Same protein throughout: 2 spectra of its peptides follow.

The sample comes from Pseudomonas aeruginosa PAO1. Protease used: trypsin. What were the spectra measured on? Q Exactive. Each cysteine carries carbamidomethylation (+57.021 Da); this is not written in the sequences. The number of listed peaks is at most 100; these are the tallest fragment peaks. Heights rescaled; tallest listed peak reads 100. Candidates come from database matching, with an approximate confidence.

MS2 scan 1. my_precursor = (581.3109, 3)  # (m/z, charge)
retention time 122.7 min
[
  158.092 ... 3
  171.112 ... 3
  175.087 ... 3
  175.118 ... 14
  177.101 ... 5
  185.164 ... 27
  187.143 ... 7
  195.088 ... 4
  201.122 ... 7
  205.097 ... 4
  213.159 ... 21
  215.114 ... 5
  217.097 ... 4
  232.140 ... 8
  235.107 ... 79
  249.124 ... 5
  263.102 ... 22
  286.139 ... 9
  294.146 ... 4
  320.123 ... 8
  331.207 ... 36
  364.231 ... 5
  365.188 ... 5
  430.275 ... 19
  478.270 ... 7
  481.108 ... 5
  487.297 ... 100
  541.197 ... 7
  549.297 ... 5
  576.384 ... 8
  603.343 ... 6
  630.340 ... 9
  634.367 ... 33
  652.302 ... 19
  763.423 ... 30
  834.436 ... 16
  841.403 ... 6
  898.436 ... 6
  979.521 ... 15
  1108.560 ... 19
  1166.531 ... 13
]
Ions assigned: {"y(5)": 487.297, "y(3)": 331.207, "y(6)": 634.367, "a(2)": 185.164, "b(2)": 213.159, "y(13)++": 652.302, "y(4)": 430.275, "b(11)": 1108.560, "b(10)": 979.521, "y(1)": 175.118, "y(12)": 1166.531, "y(2)": 232.140, "b(5)": 576.384, "y(2)-NH3": 215.114, "internal-LIH": 364.231, "internal-FG-CO": 177.101, "internal-FG": 205.097, "internal-HG": 195.088, "y(1)-NH3": 158.092}
Call: VLLIHGSSGDEFGVVGR (99%)

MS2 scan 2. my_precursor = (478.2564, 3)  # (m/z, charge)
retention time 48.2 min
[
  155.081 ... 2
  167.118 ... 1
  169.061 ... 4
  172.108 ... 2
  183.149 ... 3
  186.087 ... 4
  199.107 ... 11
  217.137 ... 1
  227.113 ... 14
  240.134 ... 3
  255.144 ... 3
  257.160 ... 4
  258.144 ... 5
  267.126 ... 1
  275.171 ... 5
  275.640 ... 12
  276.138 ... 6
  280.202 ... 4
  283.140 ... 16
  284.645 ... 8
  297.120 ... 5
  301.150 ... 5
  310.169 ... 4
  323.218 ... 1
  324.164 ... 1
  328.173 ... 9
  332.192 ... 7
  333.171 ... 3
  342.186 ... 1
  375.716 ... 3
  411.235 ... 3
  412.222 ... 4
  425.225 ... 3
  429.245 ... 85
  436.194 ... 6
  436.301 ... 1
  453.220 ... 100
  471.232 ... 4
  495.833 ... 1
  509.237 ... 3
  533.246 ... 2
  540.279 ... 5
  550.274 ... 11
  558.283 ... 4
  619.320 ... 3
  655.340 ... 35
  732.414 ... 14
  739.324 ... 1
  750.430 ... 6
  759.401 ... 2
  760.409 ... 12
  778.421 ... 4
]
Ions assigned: {"b(4)-H2O": 453.220, "y(4)": 429.245, "y(6)": 655.340, "internal-PGQ": 283.140, "b(4)-H2O++": 227.113, "b(5)-H2O++": 275.640, "b(7)-H2O": 760.409, "b(5)-H2O": 550.274, "y(6)++": 328.173, "b(5)++": 284.645, "y(3)": 332.192, "a(7)": 750.430, "y(2)-NH3": 258.144, "y(5)-H2O": 540.279, "b(3)-H2O": 297.120, "y(2)": 275.171, "b(4)": 471.232, "y(2)-H2O": 257.160, "b(7)": 778.421, "internal-GQ": 186.087, "y(4)-NH3": 412.222, "b(2)-H2O": 169.061, "y(5)": 558.283, "y(4)-H2O": 411.235, "internal-PEPGQ": 509.237, "b(6)++": 333.171, "internal-PG": 155.081, "internal-GQR": 342.186, "b(6)-H2O++": 324.164}
Call: EGQRPPLPEPGQK (99%)

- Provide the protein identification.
  Quinoprotein ethanol dehydrogenase (exaA, Q9Z4J7).

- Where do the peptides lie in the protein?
  VLLIHGSSGDEFGVVGR (203-219), EGQRPPLPEPGQK (419-431).

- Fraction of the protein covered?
  5% of the sequence (30 out of 623 residues).